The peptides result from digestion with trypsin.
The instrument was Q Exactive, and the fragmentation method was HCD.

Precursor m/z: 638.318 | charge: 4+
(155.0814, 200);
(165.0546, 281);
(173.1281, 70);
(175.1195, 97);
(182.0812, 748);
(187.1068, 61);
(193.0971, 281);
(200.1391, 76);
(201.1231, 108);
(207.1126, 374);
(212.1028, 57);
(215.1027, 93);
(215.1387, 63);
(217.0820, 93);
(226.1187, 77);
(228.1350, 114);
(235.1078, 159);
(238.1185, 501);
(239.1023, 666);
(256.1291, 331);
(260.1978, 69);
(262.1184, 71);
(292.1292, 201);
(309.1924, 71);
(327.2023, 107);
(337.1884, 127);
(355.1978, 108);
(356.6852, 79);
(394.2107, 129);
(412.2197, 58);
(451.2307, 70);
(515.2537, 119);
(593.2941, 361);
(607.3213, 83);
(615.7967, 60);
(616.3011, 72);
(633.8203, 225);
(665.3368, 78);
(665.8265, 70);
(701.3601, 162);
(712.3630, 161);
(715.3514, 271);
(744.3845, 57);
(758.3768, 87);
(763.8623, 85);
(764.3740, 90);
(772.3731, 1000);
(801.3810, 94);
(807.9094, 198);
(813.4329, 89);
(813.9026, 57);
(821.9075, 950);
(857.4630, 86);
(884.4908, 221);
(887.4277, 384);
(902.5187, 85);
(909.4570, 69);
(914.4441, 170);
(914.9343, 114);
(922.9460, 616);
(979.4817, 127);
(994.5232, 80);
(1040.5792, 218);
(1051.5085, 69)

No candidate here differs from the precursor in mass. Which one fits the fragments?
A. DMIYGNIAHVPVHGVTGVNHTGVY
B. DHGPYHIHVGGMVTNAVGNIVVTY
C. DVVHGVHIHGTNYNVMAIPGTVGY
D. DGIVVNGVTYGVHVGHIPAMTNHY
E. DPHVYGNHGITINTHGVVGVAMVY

DVVHGVHIHGTNYNVMAIPGTVGY, labeled C. b and y ion matches: 1 for A, 1 for B, 18 for C, 1 for D and 3 for E.

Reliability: secure
Identified fragments: {"int. PG": 155.0814, "int. TV-CO": 173.1281, "y(1)": 182.0812, "a(2)": 187.1068, "int. TV": 201.1231, "b(2)": 215.1027, "b(4)²⁺": 226.1187, "int. PGT-H2O": 238.1185, "y(2)": 239.1023, "int. PGT": 256.1291, "int. PGTV": 355.1978, "int. PGTVG": 412.2197, "b(4)": 451.2307, "b(14)³⁺": 515.2537, "y(6)": 593.2941, "b(6)": 607.3213, "b(12)²⁺": 633.8203, "b(13)²⁺": 715.3514, "b(7)": 744.3845, "b(14)-NH3²⁺": 763.8623, "b(14)²⁺": 772.3731, "b(15)²⁺": 821.9075, "b(8)": 857.4630, "b(16)²⁺": 887.4277, "b(17)²⁺": 922.9460, "b(18)²⁺": 979.4817, "b(9)": 994.5232}